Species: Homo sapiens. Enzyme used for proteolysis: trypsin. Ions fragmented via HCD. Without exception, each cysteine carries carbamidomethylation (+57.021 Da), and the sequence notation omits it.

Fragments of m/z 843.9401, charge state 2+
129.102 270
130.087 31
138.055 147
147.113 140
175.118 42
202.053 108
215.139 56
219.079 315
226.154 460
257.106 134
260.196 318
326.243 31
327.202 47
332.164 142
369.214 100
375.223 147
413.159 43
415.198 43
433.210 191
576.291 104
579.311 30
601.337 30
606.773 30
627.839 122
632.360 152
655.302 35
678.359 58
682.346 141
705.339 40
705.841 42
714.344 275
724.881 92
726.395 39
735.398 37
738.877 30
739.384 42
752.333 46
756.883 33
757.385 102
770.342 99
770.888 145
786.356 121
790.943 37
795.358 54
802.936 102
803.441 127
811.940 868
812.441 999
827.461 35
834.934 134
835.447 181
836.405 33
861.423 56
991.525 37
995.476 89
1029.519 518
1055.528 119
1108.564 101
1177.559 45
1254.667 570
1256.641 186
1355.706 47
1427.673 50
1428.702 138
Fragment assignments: 147.113 [y1 +K], 260.196 [y2 +I], 375.223 [y3 +D], 632.360 [y5 +EK], 861.423 [y8 +GGD], 1029.519 [y10 +PA], 579.311 [y11^2 +K], 1254.667 [y12 +P], 627.839 [y12^2], 1355.706 [y13 +T], 678.359 [y13^2], 219.079 [b2 +AM[Oxidation]], 332.164 [b3 +L], 433.210 [b4 +T], 1055.528 [b11], 1427.673 [b14 +EKD], 714.344 [b14^2], 770.888 [b15^2 +I], 129.102 [y1-18], 130.087 [y1-17], 726.395 [y14-17^2], 369.214 [b4-64], 415.198 [b4-18], 991.525 [b11-64], 705.339 [b14-18^2], 811.940 [p-64^2], 834.934 [p-18^2], 215.139 [internal-LT], 226.154 [internal-PK], 327.202 [internal-TPK], 705.841 [b14-18^2 isotope], 812.441 [p-64^2 isotope]
Hits:
- AM[Oxidation]LTPKPAGGDEKDIK 0.99
Modifications: oxidation on M2
Elemental formula: C72H123N19O25S
Calculated monoisotopic mass: 1685.8658 Da
Precursor error: -0.1 ppm
Source protein: Proliferation marker protein Ki-67 (MKI67, P46013)
Organism: Homo sapiens
Order not shown by the fragments: A1-M2, P7-A8, G9-D11, E12-K13